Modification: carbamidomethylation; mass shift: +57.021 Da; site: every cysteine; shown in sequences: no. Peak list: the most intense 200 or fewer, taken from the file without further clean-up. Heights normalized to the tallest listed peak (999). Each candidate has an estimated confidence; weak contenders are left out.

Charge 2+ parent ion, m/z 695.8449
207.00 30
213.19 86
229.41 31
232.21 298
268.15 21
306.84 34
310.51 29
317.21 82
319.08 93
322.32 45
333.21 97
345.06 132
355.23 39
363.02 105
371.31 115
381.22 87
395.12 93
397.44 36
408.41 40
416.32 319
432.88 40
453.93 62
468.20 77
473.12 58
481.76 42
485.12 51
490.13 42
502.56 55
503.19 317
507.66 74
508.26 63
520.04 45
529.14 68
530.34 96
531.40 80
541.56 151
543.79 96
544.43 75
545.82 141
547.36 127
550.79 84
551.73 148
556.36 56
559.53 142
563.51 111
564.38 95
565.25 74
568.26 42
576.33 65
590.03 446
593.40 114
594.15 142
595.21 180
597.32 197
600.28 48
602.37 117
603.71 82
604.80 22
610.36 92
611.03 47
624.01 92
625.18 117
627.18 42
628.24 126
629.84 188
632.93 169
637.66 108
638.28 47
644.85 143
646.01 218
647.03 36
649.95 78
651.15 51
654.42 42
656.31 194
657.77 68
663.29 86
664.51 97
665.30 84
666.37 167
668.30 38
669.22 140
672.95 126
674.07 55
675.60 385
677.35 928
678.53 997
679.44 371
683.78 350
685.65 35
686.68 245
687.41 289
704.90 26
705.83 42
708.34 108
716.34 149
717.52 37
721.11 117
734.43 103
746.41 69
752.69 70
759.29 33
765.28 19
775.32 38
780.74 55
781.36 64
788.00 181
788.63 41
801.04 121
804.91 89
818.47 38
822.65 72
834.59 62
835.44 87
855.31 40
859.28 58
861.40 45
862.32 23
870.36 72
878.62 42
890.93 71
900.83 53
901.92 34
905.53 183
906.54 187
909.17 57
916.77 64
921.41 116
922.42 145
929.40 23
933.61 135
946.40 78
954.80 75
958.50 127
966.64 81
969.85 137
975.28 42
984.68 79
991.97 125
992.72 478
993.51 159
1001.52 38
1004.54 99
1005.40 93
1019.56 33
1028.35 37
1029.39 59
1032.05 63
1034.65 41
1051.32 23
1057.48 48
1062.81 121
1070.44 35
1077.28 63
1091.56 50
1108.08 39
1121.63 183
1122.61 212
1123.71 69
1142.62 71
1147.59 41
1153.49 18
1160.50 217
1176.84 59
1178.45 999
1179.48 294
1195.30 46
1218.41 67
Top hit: VLGESDDATSAIGR
Posterior probability: 99%
Other contenders: n/a
Chemical formula: C56H95N17O24
Calculated monoisotopic mass: 1389.6736 Da
Error: +1.2 ppm
Matched intensity: 22%
Peaks accounted for:
213.19,b2
232.21,y2
371.31,a4
381.22,b4-H2O
416.32,y4
503.19,y5
590.03,y12++
675.60,y7
716.34,b7
717.52,b7 isotope
905.53,y9
992.72,y10
1121.63,y11
1178.45,y12
1179.48,y12 isotope

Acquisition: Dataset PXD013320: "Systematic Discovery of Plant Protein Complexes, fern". The specimen is from Ceratopteris richardii. Experimental condition: run type: fraction series; material: frond extract; extract: native extract, size exclusion chromatography. enzyme=trypsin. Spectrometer: Orbitrap Fusion. Fragment tolerance: 0.5 m/z.